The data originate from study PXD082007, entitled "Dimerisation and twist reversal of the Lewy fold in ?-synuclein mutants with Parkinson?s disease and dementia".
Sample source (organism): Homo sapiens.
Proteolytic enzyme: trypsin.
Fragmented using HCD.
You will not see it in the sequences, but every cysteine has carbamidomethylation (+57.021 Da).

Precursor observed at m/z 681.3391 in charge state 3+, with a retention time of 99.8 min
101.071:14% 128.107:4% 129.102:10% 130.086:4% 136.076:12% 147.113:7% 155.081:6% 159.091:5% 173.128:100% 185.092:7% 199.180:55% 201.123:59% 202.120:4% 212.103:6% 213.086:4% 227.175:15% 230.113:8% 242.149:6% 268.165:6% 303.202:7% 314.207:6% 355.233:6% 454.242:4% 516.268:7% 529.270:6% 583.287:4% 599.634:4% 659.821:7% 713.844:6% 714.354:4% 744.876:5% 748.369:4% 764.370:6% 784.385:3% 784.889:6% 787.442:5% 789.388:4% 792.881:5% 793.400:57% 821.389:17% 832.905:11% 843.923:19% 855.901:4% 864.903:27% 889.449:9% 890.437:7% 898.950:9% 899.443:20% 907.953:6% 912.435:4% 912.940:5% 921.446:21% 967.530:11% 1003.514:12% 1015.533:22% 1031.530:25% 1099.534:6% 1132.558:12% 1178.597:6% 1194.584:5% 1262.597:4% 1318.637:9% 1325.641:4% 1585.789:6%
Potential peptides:
1) TVLSGGTTMYP(ox)GIADRMQK 80%
2) TVLSGGTTMYPGIADRM(ox)QK 15%
Too few site-determining ions to place the modification firmly.
Annotation (top candidate):
ion	m/z
Q immonium	101.071
y1-H2O	129.102
y1-NH3	130.086
Y immonium	136.076
y1	147.113
a2	173.128
b2	201.123
int GIA	242.149
b3	314.207
y9++	516.268
y12++	713.844
y6	748.369
y13++	764.370
y14++	792.881
y15++	821.389
y16-H2O++	855.901
y16++	864.903
y17-H2O++	912.435
y17-NH3++	912.940
y17++	921.446
y9	1031.530
y10	1194.584
y11	1325.641